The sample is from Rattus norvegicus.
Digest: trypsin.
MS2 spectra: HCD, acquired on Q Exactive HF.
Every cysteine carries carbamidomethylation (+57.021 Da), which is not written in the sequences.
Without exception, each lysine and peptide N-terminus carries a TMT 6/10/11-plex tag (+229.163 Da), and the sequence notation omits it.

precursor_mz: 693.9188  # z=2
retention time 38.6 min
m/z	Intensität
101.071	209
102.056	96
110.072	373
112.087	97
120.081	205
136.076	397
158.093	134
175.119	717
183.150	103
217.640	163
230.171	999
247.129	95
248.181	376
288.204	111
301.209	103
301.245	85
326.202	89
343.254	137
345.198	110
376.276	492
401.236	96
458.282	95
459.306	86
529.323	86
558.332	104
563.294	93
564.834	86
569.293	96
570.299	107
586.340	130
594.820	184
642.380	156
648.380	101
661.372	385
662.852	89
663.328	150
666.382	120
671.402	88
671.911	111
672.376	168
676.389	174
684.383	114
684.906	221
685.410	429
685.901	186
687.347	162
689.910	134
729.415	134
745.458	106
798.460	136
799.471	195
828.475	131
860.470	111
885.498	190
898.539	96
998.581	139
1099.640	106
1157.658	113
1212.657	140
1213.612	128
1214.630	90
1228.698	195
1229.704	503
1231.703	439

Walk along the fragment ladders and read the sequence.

The precursor's neutral mass is 1385.823 Da, given m/z 693.9188 and charge 2+.

With water plus a proton (19.018) as the starting point, the y ladder from the C-terminus reads:
y1 175.119: +156.101 = R
y2 288.204: +113.085 = L/I
y? 745.458: +457.254 = a gap that this step does not resolve
Subtracting the last y ion from MH+: 641.37 = a gap that this step does not resolve

b ladder, starting at 1.007 for a proton, read from the N-terminus:
b2 401.236: +400.229 = a gap, perhaps G + N, after taking off the terminal +229.16
b4 642.380: +241.144 = a gap, perhaps L/I + Q
b5 729.415: +87.035 = S
b6 828.475: +99.060 = V
b7 885.498: +57.023 = G
b8 998.581: +113.083 = L/I
b9 1099.640: +101.059 = T
The gap from the last b ion to the whole peptide (MH+, less water) is 269.18, which corresponds to a gap, perhaps L/I + R

These steps get as far as (400.229 Da)(241.144 Da)SVGLTLR, leaving the gaps open. L stands for leucine or isoleucine, which have the same mass.

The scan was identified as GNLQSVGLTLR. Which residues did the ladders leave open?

400.229 Da is [TMT6plex]-GN, whose residues add up to 400.227.
241.144 Da is LQ, whose residues add up to 241.143.
Its calculated mass is 1385.819 Da, and the precursor gives 1385.823.

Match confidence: 99%
Identified fragments: 101.07 immonium Q, 112.09 immonium R-NH3, 158.09 y1-NH3, 175.12 y1, 230.17 tag ion, 288.20 y2, 401.24 b2, 642.38 b4, 684.91 precursor-H2O++, 685.41 precursor-NH3++, 729.42 b5, 745.46 y7, 828.48 b6, 885.50 b7, 998.58 b8, 1099.64 b9